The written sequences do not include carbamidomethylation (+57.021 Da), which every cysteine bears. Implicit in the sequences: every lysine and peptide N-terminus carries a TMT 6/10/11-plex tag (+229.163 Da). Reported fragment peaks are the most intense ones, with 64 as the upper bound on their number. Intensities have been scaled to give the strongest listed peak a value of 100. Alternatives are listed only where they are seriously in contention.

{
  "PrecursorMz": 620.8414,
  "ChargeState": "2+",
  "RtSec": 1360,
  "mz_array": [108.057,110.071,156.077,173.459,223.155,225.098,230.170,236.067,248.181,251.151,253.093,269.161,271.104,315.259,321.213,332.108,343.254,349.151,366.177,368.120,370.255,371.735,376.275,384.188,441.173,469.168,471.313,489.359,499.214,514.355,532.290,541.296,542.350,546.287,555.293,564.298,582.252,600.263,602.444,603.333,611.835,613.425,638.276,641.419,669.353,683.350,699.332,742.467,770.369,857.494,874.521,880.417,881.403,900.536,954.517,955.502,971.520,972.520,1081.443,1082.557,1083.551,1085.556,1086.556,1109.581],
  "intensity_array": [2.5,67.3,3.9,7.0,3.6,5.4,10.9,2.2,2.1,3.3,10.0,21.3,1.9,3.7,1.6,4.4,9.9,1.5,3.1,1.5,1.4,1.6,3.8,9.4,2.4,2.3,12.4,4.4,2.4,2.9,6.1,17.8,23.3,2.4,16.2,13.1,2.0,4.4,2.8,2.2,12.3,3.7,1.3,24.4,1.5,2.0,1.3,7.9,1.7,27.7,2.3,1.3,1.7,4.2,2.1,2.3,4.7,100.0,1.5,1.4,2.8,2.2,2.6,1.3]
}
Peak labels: 269.161 y2 +HI, 384.188 y3 +D, 499.214 y4 +D, 600.263 y5 +T, 699.332 y6 +V, 770.369 y7 +A, 343.254 b1 +L, 471.313 b2 +Q, 542.350 b3 +A, 641.419 b4 +V, 742.467 b5 +T, 857.494 b6 +D, 972.520 b7 +D, 1109.581 b8 +H, 555.293 b8^2+, 251.151 y2-18, 366.177 y3-18, 582.252 y5-18, 880.417 y8-18, 881.403 y8-17, 954.517 b7-18, 955.502 b7-17, 546.287 b8-18^2+, 315.259 a1, 514.355 a3, 613.425 a4, 611.835 precursor-18^2+, 225.098 internal DH-28, 253.093 internal DH, 332.108 internal TDD, 368.120 internal DDH, 469.168 internal TDDH, 110.071 immonium H, 230.170 tag ion
Candidates: {"LQAVTDDHI": "very high"}
Molecular formula: C51[13C]4H90N13[15N]O18
Monoisotopic mass: 1239.6662 Da
Error: +1.6 ppm
Matched intensity: 79%
Source protein: Flavin reductase (NADPH) (BLVRB, P30043)
Protein positions: 125-133
Species: Homo sapiens
Observed mass: 1239.668 Da
Specificity: one end was not made by the enzyme

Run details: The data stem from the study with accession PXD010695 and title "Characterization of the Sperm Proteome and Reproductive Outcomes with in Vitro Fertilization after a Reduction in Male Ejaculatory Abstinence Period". This sample is of Homo sapiens origin. Sample details: material: sperm from semen; clinical group: normal. The digesting enzyme was trypsin. These are HCD spectra acquired on Orbitrap Fusion.